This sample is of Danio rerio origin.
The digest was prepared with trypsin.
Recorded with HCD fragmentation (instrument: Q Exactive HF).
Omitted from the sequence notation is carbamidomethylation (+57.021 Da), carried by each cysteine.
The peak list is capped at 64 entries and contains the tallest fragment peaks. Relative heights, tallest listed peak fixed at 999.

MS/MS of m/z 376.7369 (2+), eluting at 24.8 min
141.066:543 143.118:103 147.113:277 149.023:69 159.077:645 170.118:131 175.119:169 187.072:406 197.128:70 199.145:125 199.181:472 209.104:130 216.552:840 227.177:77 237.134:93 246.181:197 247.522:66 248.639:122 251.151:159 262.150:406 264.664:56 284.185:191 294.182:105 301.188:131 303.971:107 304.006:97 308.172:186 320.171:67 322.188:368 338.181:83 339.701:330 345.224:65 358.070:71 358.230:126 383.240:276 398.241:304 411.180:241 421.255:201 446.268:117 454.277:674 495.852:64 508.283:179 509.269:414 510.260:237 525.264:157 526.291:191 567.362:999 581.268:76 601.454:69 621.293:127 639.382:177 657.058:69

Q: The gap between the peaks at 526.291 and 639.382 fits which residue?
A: The observed gap, 113.091, agrees with the residue mass of leucine or isoleucine (L/I), 113.084.

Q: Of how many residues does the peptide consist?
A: Length: 7 residues.

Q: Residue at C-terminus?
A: Lysine (K)

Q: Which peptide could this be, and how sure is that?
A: LIQPGPK
Certainty: 98%
Not ruled out: none in contention

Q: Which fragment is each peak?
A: y1 147.113 | a2 199.181 | b2 227.177 | y3 301.188 | y4 398.241 | y5-NH3 509.269 | y5 526.291 | y6 639.382

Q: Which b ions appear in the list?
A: b2.

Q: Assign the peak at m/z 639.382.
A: At m/z 639.382 the ion is y6, which denotes the last 6 residues (IQPGPK), charge 1+.

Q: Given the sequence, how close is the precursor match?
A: The calculated m/z is 376.7369, so the error is 0.0 ppm.